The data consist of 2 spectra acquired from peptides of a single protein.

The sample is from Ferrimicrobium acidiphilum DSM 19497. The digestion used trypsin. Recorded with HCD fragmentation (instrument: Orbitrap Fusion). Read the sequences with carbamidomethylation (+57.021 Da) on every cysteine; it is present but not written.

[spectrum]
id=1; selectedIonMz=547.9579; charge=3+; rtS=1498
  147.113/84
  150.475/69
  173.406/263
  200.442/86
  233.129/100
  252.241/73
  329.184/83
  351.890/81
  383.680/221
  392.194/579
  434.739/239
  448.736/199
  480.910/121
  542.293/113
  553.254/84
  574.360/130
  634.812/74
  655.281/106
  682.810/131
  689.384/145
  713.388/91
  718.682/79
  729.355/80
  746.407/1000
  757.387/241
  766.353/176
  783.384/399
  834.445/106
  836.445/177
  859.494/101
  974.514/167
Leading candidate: KPTHGFDIGDTVQVK (high, 99%)
Annotated peaks: 746.407: y7, 392.194: b7++, 783.384: b7, 757.387: y14++, 383.680: b7-NH3++, 448.736: b8++, 766.353: b7-NH3, 974.514: y9, 689.384: y6, 574.360: y5, 542.293: precursor-NH3+++, 655.281: int(PTHGFD), 859.494: y8, 147.113: y1, 329.184: int(TVQ), 634.812: b12++

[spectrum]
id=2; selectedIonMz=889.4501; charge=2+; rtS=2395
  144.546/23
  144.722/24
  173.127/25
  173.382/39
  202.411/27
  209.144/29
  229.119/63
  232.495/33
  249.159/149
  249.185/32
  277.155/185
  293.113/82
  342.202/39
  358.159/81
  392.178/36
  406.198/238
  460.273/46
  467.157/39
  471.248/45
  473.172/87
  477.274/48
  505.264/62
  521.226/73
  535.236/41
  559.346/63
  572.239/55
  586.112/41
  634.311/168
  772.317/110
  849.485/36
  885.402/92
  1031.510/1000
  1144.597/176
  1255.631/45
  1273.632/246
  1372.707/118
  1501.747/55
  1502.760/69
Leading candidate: IYEVEIPMEDVAEIK (high, 99%)
Annotated peaks: 1031.510: y9, 1273.632: y11, 406.198: b3, 277.155: b2, 1144.597: y10, 634.311: b5, 249.159: a2, 1372.707: y12, 473.172: int(PMED), 293.113: int(YE), 358.159: int(EVE), 521.226: int(YEVE), 1502.760: y13 isotope, 559.346: y5, 229.119: int(EV), 505.264: b4, 572.239: int(PMEDV), 1501.747: y13, 477.274: a4, 460.273: y4, 1255.631: y11-H2O, 471.248: int(EVEI), 342.202: int(VEI)

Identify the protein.
Transcription termination/antitermination protein NusG (nusG, A0A0D8FWQ0).

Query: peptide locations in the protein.
IYEVEIPMEDVAEIK (112-126), KPTHGFDIGDTVQVK (199-213).

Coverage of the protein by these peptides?
The coverage comes to 30 of 257 residues, or 12%.